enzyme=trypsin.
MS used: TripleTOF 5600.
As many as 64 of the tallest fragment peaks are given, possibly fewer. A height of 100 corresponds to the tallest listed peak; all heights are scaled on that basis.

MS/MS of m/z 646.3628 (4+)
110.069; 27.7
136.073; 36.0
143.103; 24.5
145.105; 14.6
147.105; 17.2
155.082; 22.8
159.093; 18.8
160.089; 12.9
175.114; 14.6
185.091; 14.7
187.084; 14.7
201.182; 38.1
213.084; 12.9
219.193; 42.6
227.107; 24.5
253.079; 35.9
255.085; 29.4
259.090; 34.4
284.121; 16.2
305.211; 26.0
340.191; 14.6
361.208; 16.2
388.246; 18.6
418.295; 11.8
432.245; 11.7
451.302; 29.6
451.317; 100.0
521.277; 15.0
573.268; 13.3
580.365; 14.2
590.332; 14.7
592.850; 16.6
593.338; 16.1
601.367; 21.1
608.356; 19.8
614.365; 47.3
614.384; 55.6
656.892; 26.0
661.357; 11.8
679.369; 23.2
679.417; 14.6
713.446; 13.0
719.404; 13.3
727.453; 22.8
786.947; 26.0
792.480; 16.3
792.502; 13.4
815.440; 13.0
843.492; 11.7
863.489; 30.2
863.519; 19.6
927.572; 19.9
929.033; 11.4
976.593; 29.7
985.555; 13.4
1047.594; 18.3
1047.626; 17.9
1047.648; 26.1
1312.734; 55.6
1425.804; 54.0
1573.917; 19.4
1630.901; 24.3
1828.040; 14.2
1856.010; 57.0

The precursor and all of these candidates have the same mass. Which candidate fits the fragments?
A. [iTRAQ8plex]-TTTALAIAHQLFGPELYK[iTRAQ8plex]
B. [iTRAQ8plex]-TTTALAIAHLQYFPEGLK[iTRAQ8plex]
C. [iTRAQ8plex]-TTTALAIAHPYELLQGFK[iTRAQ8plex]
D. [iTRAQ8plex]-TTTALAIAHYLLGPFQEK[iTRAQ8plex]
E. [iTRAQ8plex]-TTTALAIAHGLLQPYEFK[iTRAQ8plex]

The peptide is [iTRAQ8plex]-TTTALAIAHQLFGPELYK[iTRAQ8plex] (A). Ion types: b and y; matched: 13 for A, 7 for B, 7 for C, 9 for D and 7 for E.

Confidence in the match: 0.99
Ions assigned: immonium H = 110.069, immonium Y = 136.073, int(GPE) = 284.121, cleaved tag = 305.211, y1 = 451.317, a3 = 580.365, b9++ = 592.850, b3 = 608.356, y2 = 614.384, b10++ = 656.892, y3 = 727.453, b12++ = 786.947, b5 = 792.480, b6 = 863.519, b7 = 976.593, b8 = 1047.626, b10 = 1312.734, b15 = 1856.010